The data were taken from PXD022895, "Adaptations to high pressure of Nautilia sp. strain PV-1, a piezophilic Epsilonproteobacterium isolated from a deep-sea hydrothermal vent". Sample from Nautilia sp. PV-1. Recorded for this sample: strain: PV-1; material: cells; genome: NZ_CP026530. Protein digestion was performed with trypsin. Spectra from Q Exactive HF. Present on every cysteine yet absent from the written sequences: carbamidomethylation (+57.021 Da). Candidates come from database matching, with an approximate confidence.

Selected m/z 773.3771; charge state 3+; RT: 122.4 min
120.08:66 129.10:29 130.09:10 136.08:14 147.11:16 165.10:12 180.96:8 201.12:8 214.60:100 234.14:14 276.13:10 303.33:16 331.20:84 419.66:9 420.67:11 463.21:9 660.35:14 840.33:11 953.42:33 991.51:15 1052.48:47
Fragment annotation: 147.11 [y1 +K]; 234.14 [y2 +S]; 331.20 [y3 +P]; 660.35 [y6 +ETV]; 991.51 [y9 +AM[Oxidation]I]; 840.33 [b7]; 420.67 [b7^2]; 953.42 [b8 +L]; 1052.48 [b9 +V]; 129.10 [y1-H2O]; 130.09 [y1-NH3]; 201.12 [int(TV)]; 276.13 [int(FQ)]; 120.08 [imm F]
Peptide: MNNLDHDLVFQAM[Oxidation]IETVPSK (strong, 90%)
Mods: oxidation on M13
Molecular formula: C100H160N26O33S2
Theoretical neutral mass: 2317.1083 Da
Bonds covered: 8 of 19
From protein: OorC subunit of 2-oxoglutarate:acceptor oxidoreductase (NAMH_1226, B9L5I1)
Position in protein: 142-161
Residues the ladder does not order: M1-D7, F10-Q11, A12-I14, E15-V17